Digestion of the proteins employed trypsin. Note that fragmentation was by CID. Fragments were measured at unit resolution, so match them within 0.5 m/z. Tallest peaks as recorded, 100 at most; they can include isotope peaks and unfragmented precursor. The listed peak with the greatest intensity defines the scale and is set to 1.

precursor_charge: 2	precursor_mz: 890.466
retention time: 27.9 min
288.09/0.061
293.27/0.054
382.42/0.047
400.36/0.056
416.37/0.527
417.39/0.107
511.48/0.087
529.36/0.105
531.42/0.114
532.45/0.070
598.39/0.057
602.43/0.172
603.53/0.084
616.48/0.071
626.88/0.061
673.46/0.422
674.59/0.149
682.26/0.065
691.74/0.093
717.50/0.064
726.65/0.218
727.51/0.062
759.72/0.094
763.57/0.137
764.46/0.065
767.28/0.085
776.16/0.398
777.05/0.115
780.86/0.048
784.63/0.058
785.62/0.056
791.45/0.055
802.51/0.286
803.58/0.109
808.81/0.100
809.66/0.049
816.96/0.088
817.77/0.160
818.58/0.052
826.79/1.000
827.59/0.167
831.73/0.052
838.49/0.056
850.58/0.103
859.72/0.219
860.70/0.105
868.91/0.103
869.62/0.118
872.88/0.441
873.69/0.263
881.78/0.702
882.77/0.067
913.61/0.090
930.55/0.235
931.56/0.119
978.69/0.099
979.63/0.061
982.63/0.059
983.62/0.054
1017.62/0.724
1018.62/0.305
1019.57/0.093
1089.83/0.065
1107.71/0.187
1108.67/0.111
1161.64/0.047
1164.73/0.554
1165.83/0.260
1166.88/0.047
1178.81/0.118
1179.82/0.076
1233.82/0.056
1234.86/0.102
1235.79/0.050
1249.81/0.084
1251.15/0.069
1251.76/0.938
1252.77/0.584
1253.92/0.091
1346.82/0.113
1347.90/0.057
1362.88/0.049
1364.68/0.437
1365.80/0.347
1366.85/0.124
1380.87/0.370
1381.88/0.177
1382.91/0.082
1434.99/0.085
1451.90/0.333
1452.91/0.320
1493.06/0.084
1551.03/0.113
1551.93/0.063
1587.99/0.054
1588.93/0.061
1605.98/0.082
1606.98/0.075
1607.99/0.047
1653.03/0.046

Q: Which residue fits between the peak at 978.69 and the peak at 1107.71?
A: The two peaks differ by 129.02; this matches glutamate (E), residue mass 129.04.

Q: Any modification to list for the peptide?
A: No modifications to list.

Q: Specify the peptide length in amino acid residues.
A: 16 amino acid residues.

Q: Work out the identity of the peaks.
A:
y3	416.37
y4	531.42
y5	602.43
y6	673.46
y7	802.51
y8	930.55
y9	1017.62
y10	1164.73
y11	1251.76
y12	1380.87
y13	1451.90
y13++	726.65
y14++	776.16
y15++	826.79
b4	400.36
b5	529.36
b6	616.48
b7	763.57
b8	850.58
b9	978.69
b10	1107.71
b12	1249.81
b13	1364.68
b15	1605.98
y7-H2O	784.63
y8-NH3	913.61
y11-H2O	1233.82
y12-H2O	1362.88
y13-H2O++	717.50
b4-H2O	382.42
b5-H2O	511.48
b6-H2O	598.39
b11-NH3	1161.64
b15-H2O	1587.99
b15-NH3	1588.93
p-H2O++	881.78
y3 isotope	417.39
y5 isotope	603.53
y6 isotope	674.59
b7 isotope	764.46
y7 isotope	803.58
y8 isotope	931.56
b9 isotope	979.63
y9 isotope	1018.62
b10 isotope	1108.67
y10 isotope	1165.83
y11 isotope	1252.77
b13 isotope	1365.80
y12 isotope	1381.88
y13 isotope	1452.91
b15 isotope	1606.98

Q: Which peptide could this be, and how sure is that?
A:
1. KTVAESFSQEAADKLR (confidence 99%)

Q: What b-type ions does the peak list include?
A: b4, b5, b6, b7, b8, b9, b10, b12, b13 and b15.